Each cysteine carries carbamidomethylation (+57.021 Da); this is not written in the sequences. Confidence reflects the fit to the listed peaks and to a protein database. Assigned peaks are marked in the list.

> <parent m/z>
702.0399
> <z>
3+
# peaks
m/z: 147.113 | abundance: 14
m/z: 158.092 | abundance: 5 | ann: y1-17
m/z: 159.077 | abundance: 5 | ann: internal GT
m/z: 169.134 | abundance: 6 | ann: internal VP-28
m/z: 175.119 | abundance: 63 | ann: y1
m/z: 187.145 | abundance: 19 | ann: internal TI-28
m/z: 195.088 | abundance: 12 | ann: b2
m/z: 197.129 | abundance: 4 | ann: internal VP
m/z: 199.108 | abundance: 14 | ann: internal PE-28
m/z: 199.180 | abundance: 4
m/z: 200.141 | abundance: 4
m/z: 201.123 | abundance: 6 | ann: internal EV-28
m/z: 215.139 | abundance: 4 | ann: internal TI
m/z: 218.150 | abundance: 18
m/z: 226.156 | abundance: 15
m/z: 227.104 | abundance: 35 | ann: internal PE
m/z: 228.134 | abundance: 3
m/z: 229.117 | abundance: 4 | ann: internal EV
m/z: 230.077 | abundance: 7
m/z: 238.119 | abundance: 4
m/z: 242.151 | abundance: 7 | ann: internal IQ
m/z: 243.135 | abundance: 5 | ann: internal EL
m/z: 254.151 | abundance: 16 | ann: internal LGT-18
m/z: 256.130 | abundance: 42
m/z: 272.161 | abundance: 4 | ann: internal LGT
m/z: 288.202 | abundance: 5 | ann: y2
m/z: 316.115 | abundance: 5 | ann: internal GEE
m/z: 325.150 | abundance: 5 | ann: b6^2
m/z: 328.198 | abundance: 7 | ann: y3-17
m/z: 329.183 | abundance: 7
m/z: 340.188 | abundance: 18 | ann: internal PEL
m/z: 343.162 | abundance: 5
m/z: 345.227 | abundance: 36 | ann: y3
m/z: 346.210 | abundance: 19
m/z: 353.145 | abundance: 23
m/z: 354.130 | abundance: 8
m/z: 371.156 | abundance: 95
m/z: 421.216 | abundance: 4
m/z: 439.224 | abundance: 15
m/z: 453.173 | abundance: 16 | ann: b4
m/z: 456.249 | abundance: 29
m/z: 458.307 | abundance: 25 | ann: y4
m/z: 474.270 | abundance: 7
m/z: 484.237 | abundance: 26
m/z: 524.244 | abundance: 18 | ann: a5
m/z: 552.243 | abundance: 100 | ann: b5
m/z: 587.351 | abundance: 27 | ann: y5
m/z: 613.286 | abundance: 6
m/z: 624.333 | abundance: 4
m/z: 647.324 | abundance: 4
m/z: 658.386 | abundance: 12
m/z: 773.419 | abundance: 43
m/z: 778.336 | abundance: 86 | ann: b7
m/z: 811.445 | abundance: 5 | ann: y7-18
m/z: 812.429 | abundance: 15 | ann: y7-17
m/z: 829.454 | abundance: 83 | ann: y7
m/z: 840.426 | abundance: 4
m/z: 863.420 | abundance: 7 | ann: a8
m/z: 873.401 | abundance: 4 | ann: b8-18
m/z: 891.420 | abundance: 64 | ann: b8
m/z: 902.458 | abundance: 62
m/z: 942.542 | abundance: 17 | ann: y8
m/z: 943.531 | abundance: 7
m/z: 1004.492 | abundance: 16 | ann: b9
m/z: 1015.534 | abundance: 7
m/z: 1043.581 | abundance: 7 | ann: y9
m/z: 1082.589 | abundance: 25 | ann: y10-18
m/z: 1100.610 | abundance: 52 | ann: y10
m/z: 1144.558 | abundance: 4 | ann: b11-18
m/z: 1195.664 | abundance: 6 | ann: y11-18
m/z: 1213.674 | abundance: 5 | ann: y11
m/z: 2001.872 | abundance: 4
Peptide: HGEEVPELLGTIQNELGIR, probability 0.99
Intensity explained: 63%
Bonds covered: 15 of 18
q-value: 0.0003
From protein: Formate dehydrogenase (SMACR_02657, A0A8S9A2M9)
Location: 87-105
Organism: Sordaria macrospora
Neutral mass: 2103.098 Da

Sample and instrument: Sample organism: Sordaria macrospora. Conditions of this sample: material: mycelium, biotin affinity-enriched proteins; medium: Biomalt maize medium. The digest was prepared with trypsin. Measured on Q Exactive HF. Multiply charged fragments may be listed at their singly charged m/z, since the data were charge-deconvoluted.